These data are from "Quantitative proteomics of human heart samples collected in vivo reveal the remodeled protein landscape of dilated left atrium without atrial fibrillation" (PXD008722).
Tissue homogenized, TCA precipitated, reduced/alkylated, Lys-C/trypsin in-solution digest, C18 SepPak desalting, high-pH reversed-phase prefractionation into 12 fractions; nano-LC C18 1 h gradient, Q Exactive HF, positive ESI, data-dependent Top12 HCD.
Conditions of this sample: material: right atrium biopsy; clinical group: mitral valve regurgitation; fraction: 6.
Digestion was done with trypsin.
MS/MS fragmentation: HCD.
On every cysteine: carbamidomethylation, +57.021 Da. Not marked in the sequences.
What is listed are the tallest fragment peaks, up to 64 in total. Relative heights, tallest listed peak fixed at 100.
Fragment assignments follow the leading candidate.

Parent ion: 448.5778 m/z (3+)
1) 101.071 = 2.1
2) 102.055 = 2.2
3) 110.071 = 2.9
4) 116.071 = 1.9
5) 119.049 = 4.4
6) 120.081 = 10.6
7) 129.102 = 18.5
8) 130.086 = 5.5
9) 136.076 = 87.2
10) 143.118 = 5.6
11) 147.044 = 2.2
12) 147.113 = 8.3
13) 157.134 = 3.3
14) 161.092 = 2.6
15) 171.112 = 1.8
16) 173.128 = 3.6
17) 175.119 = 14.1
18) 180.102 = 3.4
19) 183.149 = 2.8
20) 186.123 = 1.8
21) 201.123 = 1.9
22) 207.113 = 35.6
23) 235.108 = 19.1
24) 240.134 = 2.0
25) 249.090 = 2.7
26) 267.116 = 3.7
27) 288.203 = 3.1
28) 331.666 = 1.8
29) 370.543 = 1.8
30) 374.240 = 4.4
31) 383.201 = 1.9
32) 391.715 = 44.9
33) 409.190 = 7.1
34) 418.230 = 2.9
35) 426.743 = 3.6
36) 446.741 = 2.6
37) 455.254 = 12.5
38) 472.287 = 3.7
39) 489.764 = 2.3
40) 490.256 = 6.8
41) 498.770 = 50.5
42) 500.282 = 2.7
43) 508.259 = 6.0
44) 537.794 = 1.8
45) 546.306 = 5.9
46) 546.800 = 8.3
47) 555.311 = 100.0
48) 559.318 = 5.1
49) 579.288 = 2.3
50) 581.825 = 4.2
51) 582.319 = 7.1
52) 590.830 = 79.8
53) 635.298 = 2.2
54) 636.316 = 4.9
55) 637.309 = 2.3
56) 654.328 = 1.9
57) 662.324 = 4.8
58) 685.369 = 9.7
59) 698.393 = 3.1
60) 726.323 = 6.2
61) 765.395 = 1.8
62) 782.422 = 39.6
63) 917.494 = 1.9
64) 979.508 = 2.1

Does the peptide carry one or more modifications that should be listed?
Negative.

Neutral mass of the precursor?
With 1.00728 as the proton mass, (m/z − 1.00728) × 3 = 1342.712 Da.

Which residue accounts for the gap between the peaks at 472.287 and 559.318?
The distance between the peaks is 87.031, which fits the residue mass of serine (S), 87.032.

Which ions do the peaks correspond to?
175.12 (y1 +R); 472.29 (y4 +PVT); 559.32 (y5 +S); 426.74 (y7++ +HR); 455.25 (y8++ +G); 498.77 (y9++ +S); 555.31 (y10++ +L); 370.54 (y10+++); 590.83 (y11++ +A); 235.11 (b2 +YA); 698.39 (y6-NH3); 418.23 (y7-NH3++); 446.74 (y8-NH3++); 979.51 (y9-NH3); 489.76 (y9-H2O++); 490.26 (y9-NH3++); 546.31 (y10-H2O++); 546.80 (y10-NH3++); 581.83 (y11-H2O++); 582.32 (y11-NH3++); 207.11 (a2); 173.13 (internal LS-CO); 201.12 (internal LS); 110.07 (Imm-H); 136.08 (Imm-Y)

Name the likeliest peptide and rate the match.
YALSGHRSPVTR (prob. 99%)